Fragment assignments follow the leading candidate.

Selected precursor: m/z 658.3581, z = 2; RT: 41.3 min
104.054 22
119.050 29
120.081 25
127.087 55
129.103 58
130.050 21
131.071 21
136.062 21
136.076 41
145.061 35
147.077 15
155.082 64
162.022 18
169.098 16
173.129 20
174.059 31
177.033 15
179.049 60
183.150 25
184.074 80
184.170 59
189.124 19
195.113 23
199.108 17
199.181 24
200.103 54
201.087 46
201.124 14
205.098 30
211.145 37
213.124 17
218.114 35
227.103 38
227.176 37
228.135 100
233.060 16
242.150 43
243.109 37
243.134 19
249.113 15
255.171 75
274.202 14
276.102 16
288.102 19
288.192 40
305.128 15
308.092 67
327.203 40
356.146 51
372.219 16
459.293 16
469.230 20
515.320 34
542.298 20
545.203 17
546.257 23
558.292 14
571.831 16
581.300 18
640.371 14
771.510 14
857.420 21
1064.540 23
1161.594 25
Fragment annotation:
218.114,y2 +QA
459.293,y4 +KL
771.510,y7 +KLA
571.831,y10^2 +NQE
174.059,b1 +[+42.0106]-M
288.102,b2 +N
545.203,b4 +QE
857.420,b7 +KLA
200.103,y2-18
201.087,y2-17
104.054,imm. M
Matches:
#1 [+42.0106]-MNQEKLAKLQA: fairly high
Modified residues: acetylation on the N-terminus
Elemental formula: C56H98N16O18S
Theoretical neutral mass: 1314.6966 Da
Intensity explained: 15%
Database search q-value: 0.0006

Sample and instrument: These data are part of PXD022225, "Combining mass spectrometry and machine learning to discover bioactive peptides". organism=Mus musculus. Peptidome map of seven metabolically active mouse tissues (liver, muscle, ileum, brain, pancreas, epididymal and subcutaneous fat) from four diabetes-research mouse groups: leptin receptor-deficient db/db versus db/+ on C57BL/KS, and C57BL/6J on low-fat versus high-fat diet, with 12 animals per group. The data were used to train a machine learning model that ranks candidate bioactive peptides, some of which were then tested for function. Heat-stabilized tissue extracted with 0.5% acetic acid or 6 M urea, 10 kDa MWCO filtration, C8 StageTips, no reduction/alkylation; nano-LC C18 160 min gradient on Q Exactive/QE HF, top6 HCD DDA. Measurement was carried out with no protease digestion. Precursor fragmentation: HCD.